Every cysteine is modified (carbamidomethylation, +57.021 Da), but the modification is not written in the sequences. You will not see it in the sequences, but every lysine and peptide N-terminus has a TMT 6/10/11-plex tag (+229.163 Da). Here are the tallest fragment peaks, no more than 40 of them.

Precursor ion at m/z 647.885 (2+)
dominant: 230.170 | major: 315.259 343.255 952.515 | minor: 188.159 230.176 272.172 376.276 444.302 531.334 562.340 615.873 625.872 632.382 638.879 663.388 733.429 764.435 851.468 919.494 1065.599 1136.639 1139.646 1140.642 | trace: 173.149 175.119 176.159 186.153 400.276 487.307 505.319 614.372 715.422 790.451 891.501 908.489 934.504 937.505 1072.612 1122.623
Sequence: ITSTTGEK
Estimated confidence: near certain
Molecular formula: C50[13C]8H101N11[15N]2O19; Theoretical neutral mass: 1293.7546 Da; Share of listed intensity explained: 71%; Bond coverage: 7 of 7; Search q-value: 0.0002; Order taken from the database: none
Explained peaks: 230.17 intact tag | 315.26 a1 | 343.26 b1 | 376.28 y1 | 444.30 b2 | 487.31 y2-18 | 505.32 y2 | 531.33 b3 | 562.34 y3 | 614.37 b4-18 | 632.38 b4 | 638.88 prec-18^2 | 663.39 y4 | 715.42 b5-18 | 733.43 b5 | 764.44 y5 | 790.45 b6 | 851.47 y6 | 891.50 a7 | 919.49 b7 | 934.50 y7-18 | 952.52 y7

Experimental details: Taxonomy: Rattus norvegicus. Conditions of this sample: material: whole brain. Proteins were cut into peptides with trypsin. Acquisition details: instrument Orbitrap Fusion, fragmentation HCD.